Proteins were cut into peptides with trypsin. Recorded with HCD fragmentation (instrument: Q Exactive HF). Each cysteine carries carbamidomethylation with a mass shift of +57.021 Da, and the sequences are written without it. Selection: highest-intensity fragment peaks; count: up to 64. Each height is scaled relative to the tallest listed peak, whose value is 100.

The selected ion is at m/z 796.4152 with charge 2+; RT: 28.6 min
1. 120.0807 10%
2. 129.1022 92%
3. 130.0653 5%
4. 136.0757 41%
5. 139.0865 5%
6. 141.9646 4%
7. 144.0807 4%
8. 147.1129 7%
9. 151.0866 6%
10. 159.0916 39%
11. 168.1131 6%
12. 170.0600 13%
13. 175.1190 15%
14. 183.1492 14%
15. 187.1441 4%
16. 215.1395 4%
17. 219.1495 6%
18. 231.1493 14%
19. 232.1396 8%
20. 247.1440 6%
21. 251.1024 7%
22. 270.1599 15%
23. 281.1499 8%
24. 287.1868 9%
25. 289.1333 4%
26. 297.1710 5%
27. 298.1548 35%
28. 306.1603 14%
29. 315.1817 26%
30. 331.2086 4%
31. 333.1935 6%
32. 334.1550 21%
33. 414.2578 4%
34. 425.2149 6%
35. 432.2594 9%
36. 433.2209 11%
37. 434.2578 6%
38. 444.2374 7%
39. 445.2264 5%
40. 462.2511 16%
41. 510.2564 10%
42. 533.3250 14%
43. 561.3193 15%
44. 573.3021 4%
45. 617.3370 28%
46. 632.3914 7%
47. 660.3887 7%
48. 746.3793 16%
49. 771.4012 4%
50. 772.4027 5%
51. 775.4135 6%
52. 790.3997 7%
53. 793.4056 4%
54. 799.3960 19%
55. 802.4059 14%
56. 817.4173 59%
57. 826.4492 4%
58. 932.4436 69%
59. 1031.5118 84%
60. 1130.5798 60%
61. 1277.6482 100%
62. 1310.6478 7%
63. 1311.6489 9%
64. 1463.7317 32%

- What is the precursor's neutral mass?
  Using (m/z − 1.00728) × 2, the mass is 1590.816 Da.

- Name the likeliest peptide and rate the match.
  KWFVVDAEGQTVGR 99%

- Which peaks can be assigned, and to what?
  1277.65 y12 | 1031.51 y10 | 932.44 y9 | 1130.58 y11 | 817.42 y8 | 159.09 immonium W | 298.15 b2-NH3 | 1463.73 y13 | 617.34 y6 | 315.18 b2 | 334.16 int. WF | 746.38 y7 | 462.25 b3 | 175.12 y1 | 561.32 b4 | 306.16 int. WF-CO | 533.33 a4 | 433.22 int. WFV | 120.08 immonium F | 287.19 a2 | 432.26 y4 | 232.14 y2 | 660.39 b5 | 632.39 a5 | 444.24 b3-H2O | 775.41 b6 | 247.14 int. FV | 219.15 int. FV-CO | 434.26 a3 | 297.17 b2-H2O | 445.23 b3-NH3 | 331.21 y3

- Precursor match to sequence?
  By calculation the m/z is 796.4150, which means an error of +0.3 ppm.